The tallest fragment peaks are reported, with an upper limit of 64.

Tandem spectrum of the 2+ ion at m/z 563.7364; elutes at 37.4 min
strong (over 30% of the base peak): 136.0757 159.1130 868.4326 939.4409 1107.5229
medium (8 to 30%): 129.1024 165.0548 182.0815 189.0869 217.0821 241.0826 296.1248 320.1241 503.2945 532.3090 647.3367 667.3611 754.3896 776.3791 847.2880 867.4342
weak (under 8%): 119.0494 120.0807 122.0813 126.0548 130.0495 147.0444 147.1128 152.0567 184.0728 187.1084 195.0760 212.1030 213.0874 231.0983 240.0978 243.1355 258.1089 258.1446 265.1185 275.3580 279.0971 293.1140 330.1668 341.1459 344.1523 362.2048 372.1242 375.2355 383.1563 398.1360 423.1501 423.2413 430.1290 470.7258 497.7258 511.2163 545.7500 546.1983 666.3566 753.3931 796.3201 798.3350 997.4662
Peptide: SEINGDAGSNY, confident
Modified residues: none; Calculated mass: 1125.4574 Da; Species: Homo sapiens; Measured neutral mass: 1125.458 Da
Fragment assignments:
136.08	Y immonium
182.08	y1+
189.09	a2+
217.08	b2+
279.10	y2-NH3+
296.12	y2+
330.17	b3+
383.16	y3+
423.15	y4-NH3+
511.22	y5+
Likely interfering peptide: QENSYQSRL (2+), giving b2+ 258.11, y3+ 375.24, y4+ 503.29, y5+ 666.36, y6+ 753.39, y7+ 867.43

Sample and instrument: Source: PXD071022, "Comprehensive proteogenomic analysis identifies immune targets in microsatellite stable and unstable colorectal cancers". The sample originates from Homo sapiens. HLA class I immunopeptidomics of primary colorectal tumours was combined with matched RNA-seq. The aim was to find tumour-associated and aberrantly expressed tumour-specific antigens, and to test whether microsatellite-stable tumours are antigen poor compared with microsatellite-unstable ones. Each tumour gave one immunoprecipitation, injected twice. Digestion enzyme: none used. The data come from Orbitrap Ascend.